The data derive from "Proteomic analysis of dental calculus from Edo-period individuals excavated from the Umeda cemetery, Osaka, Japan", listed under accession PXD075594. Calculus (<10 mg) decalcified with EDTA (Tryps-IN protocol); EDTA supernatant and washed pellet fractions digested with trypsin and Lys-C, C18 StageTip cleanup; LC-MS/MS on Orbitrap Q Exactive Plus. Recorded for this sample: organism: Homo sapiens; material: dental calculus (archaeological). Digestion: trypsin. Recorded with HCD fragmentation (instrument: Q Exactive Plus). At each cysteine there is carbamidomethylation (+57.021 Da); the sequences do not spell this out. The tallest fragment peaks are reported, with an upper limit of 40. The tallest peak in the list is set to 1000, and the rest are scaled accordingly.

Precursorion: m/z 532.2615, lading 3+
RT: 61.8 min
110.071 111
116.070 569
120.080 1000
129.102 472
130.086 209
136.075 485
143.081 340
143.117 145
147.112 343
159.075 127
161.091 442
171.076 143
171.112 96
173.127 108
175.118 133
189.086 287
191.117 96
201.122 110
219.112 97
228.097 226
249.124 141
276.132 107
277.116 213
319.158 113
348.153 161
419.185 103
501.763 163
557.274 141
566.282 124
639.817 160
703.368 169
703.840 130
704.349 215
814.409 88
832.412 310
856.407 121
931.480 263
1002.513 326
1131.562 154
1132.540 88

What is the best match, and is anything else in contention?
STGAFEAVELRDGDK, 99%

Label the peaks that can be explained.
F immonium	120.080
y1-H2O	129.102
a2	161.091
y1	147.112
y9	1002.513
y7	832.412
b2	189.086
y8	931.480
b3-H2O	228.097
internal FE	277.116
y1-NH3	130.086
y6	703.368
y9++	501.763
internal AFE	348.153
y11++	639.817
y10	1131.562
internal AV-CO	143.117
b2-H2O	171.076
internal FE-CO	249.124
y10-H2O++	557.274
y13++	703.840
internal TG	159.075
y10++	566.282
y3	319.158
internal GAF	276.132
internal AF	219.112
internal AV	171.112
internal AF-CO	191.117
y7-H2O	814.409

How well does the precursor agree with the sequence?
The error is -0.5 ppm relative to the theoretical m/z of 532.2618.